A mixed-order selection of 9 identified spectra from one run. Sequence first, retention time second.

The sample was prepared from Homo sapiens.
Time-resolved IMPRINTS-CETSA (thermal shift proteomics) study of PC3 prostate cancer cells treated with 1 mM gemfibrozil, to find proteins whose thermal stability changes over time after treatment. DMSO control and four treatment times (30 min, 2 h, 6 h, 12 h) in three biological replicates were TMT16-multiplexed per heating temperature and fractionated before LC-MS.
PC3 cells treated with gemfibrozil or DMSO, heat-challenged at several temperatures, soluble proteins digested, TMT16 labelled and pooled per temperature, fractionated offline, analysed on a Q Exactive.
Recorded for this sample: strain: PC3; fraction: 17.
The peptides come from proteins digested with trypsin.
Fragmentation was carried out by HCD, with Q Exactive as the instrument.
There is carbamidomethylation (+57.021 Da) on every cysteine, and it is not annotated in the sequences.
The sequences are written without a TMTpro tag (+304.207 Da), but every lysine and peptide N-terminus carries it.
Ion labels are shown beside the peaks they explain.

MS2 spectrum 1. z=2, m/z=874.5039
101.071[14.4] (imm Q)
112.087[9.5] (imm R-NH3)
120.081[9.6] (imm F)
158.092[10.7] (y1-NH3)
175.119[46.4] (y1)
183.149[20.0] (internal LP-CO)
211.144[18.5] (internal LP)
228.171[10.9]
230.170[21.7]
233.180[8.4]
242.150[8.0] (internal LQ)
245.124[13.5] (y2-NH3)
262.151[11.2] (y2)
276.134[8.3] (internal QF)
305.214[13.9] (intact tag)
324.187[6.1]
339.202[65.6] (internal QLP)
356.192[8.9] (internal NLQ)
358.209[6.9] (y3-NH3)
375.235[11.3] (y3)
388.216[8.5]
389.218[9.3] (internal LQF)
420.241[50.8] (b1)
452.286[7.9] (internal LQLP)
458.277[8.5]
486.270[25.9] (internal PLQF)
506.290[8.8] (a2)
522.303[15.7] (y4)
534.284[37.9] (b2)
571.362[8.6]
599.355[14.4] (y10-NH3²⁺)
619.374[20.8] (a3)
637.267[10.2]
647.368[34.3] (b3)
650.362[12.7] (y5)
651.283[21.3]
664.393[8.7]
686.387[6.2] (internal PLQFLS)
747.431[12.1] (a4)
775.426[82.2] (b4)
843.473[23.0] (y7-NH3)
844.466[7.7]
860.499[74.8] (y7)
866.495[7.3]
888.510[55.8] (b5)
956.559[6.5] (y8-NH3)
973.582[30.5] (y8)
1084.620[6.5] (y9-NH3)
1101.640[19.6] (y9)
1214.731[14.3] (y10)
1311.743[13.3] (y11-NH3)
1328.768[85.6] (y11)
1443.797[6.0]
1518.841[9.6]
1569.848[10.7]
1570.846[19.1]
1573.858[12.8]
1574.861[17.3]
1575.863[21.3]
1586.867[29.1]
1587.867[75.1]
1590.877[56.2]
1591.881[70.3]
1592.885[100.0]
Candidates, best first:
1. DNLQLPLQFLSR: 0.99
Eluted at 69.6 min

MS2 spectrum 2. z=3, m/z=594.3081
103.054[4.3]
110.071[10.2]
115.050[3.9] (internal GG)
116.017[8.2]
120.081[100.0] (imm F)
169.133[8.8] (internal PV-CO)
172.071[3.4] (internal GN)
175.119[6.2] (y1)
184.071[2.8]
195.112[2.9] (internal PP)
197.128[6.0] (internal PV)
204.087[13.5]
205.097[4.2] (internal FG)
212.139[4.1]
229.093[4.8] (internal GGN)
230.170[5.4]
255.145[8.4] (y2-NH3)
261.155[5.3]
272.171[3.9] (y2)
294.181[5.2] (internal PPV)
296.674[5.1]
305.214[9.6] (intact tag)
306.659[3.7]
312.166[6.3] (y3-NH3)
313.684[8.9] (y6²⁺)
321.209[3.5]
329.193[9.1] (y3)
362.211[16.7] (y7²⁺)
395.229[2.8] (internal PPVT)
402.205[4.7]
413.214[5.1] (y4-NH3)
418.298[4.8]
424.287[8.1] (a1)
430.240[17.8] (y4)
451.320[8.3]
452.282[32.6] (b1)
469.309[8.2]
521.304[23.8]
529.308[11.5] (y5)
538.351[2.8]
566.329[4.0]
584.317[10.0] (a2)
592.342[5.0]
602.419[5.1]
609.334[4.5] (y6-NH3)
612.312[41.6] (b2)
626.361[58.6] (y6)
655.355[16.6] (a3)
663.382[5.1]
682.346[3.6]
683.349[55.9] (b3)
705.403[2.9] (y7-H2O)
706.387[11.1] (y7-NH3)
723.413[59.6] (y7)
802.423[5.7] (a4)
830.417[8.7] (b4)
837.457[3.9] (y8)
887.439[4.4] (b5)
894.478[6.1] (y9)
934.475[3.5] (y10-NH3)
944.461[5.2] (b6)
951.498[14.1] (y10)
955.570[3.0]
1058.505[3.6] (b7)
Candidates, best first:
1. FCAFGGNPPVTGPR: 0.99
Eluted at 52.3 min

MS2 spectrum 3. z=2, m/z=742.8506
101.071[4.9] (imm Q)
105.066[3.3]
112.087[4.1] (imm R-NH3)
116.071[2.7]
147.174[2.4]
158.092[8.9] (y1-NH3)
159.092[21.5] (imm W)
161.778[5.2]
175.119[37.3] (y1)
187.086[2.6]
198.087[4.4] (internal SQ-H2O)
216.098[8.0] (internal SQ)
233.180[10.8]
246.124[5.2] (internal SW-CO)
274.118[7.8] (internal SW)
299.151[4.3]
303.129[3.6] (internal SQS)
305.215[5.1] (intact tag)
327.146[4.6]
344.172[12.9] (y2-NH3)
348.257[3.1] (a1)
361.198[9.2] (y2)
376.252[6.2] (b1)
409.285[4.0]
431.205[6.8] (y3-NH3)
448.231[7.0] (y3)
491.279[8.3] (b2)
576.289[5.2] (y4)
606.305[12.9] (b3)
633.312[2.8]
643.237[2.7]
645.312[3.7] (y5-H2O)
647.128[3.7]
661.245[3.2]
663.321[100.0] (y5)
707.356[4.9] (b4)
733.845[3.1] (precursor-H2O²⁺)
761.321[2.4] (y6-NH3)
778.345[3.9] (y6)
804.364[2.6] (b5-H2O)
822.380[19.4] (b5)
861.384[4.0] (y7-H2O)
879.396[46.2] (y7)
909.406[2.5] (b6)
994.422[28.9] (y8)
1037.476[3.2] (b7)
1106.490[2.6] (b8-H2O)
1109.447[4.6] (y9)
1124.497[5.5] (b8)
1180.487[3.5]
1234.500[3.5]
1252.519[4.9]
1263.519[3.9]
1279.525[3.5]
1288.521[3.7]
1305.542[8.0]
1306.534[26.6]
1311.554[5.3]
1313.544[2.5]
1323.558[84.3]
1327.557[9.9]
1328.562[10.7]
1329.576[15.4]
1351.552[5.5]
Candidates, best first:
1. ADDTDSQSWR: 0.99
Eluted at 33.3 min

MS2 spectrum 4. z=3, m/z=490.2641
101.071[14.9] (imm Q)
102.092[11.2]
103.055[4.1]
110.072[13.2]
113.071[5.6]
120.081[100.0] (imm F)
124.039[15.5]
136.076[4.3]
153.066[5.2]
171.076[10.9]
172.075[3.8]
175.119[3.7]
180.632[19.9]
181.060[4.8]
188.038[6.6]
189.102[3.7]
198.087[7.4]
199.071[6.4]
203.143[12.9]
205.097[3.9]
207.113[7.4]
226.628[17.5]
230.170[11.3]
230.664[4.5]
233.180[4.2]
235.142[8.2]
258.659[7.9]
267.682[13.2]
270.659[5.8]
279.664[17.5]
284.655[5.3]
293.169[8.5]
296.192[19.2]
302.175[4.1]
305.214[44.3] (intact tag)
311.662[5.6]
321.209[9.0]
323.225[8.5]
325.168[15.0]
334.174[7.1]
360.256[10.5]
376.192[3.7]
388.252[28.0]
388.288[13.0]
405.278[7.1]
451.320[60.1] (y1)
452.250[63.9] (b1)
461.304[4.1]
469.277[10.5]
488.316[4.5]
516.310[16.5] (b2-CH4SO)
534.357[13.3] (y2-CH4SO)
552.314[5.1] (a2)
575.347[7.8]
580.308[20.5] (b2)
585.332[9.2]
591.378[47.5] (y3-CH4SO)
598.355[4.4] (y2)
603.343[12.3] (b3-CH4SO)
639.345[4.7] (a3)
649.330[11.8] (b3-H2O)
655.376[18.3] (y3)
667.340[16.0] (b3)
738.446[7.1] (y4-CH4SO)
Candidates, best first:
1. M(+15.99)QSFGM(+15.99)K: 0.99
Eluted at 35.3 min

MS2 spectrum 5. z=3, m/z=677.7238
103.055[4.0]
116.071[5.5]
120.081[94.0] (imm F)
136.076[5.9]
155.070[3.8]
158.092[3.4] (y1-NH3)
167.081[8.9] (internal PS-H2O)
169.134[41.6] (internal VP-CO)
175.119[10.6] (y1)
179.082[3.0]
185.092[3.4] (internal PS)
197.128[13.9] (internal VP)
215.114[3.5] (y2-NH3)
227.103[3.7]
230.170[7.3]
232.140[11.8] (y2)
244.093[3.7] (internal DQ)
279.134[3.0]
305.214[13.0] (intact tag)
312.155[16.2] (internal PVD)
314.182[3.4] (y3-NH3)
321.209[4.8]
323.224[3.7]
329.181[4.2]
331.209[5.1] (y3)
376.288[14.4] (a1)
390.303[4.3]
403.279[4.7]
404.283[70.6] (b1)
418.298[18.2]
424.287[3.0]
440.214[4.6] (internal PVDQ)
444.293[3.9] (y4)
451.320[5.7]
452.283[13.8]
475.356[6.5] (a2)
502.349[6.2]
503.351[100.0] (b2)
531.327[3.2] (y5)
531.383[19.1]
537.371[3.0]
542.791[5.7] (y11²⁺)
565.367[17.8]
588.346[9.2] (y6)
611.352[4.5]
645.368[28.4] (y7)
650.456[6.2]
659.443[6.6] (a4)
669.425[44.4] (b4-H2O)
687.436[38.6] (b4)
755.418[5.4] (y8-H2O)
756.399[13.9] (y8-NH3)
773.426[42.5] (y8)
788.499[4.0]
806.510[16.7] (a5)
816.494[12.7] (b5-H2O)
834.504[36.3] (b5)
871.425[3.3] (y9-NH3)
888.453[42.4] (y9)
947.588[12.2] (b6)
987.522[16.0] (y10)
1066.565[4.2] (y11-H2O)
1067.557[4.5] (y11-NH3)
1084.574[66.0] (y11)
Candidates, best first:
1. VVPSFLPVDQGGSLVGR: 0.99
Eluted at 67.5 min

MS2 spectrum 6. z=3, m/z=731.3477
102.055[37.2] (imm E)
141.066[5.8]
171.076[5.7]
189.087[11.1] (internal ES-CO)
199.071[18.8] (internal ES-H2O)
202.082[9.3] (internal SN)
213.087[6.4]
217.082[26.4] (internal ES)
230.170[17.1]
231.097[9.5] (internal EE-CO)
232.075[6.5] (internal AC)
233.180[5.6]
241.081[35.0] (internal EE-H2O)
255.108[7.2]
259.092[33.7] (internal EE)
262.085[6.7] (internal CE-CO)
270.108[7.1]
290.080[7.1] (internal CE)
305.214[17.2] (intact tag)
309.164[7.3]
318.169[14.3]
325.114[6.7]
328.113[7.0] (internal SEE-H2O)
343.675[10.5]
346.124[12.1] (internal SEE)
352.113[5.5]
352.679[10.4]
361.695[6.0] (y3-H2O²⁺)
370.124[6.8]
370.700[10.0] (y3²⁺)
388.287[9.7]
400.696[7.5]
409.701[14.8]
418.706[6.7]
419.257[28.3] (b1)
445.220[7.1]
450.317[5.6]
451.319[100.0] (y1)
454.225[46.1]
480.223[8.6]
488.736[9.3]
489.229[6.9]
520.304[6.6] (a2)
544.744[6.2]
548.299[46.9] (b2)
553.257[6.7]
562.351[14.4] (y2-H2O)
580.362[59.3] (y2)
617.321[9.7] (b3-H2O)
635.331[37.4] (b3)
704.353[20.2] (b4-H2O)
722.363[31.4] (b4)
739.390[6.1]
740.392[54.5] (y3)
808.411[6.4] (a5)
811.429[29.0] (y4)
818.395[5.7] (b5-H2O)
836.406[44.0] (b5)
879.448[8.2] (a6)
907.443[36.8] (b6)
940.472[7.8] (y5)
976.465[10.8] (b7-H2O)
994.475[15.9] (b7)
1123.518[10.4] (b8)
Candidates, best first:
1. NESSNASEEEACEK: 0.99
Eluted at 30.4 min

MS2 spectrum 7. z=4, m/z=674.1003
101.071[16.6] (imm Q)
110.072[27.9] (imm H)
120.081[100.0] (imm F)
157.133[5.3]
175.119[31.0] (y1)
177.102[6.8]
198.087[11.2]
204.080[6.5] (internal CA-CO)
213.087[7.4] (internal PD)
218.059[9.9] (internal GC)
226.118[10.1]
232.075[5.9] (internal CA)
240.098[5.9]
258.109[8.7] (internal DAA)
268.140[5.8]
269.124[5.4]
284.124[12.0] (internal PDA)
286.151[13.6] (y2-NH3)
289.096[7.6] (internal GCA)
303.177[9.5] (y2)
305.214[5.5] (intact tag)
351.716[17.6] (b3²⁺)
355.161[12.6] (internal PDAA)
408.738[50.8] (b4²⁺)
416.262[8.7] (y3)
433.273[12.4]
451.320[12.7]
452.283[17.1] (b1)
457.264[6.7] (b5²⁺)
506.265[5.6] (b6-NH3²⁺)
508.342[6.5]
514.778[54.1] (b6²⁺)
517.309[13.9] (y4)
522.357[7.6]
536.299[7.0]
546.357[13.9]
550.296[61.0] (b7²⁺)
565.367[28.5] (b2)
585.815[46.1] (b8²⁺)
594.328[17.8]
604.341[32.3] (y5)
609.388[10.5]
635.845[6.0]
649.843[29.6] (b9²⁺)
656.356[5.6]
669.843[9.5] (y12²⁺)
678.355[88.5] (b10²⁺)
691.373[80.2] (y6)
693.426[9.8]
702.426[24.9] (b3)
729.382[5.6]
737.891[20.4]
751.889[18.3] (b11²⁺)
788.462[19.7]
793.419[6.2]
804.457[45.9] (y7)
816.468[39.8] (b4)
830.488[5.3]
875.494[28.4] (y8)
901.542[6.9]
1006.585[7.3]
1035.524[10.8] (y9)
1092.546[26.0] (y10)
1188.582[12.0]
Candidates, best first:
1. FLHNPDAAQGFVGCALSSTIQR: 0.99
Eluted at 59.0 min

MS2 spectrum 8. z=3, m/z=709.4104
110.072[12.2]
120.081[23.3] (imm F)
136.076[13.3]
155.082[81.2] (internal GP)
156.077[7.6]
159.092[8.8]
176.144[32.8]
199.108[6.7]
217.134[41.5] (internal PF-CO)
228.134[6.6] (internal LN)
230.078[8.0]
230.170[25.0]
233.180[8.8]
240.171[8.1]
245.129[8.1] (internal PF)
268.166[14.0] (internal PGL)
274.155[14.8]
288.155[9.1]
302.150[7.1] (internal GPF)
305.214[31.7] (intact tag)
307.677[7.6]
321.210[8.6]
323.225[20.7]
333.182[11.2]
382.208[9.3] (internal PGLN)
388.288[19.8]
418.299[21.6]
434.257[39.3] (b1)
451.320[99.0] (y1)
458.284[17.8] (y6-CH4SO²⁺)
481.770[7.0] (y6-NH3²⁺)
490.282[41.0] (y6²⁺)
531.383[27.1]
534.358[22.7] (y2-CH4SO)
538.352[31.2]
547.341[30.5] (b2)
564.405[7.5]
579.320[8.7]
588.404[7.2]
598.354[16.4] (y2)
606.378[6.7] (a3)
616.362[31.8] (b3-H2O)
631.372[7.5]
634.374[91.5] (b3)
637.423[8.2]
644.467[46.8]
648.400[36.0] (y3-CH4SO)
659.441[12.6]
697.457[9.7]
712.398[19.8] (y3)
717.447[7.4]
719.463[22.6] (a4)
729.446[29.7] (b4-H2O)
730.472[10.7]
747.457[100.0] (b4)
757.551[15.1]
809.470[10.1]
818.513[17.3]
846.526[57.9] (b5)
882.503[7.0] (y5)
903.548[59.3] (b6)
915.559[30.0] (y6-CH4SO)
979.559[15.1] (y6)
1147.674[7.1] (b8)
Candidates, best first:
1. ELSLVGPFPGLNM(+15.99)K: 0.99
Eluted at 67.5 min

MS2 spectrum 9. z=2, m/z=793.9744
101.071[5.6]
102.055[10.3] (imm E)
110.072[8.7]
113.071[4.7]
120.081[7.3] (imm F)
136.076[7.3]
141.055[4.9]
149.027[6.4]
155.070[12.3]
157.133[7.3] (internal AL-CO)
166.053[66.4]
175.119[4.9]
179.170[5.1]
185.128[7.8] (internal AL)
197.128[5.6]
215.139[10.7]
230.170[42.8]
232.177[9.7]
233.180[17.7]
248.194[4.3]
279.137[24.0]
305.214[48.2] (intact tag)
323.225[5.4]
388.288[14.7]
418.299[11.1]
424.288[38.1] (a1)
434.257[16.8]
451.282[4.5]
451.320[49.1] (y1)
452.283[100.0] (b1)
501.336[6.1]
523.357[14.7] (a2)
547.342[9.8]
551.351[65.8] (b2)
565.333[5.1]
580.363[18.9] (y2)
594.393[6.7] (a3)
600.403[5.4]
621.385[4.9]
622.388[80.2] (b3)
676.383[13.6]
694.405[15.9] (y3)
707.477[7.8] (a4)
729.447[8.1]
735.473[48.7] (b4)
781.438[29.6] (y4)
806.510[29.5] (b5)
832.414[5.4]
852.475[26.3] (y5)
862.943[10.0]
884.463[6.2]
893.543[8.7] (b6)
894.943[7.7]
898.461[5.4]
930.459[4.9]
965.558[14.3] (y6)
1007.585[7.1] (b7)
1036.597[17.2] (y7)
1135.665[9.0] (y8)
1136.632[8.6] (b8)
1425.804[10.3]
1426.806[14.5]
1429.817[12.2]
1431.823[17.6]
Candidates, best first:
1. FVALASNEK: 0.99
Eluted at 51.5 min